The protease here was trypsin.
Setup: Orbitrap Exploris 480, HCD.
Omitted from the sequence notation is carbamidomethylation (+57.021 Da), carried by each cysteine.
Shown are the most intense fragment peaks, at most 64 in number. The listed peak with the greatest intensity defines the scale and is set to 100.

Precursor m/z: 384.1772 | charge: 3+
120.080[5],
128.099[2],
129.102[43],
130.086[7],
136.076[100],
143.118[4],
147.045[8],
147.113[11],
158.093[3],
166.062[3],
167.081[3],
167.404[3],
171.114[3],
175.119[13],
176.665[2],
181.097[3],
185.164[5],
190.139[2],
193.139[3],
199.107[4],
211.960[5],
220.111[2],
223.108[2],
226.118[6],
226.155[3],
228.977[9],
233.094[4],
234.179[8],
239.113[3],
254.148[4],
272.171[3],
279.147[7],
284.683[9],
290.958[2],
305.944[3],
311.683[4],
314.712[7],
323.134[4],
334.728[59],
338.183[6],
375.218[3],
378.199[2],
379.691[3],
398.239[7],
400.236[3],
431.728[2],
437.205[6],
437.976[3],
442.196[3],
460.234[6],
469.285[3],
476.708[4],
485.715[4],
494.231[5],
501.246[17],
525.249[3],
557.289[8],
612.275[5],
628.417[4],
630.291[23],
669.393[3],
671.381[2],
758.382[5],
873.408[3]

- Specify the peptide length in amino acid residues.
  8 amino acid residues.

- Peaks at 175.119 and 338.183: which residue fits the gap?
  The two peaks differ by 163.064; this matches tyrosine (Y), residue mass 163.063.

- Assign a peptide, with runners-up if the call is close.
  YNDKEYYR, 0.99

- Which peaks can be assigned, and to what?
  Y immonium 136.08, y1-NH3 158.09, y1 175.12, y2 338.18, y5(2+) 379.69, y6(2+) 437.21, y7-NH3(2+) 485.72, y7(2+) 494.23, y3 501.25, y4-H2O 612.28, y4 630.29, y5 758.38, y6 873.41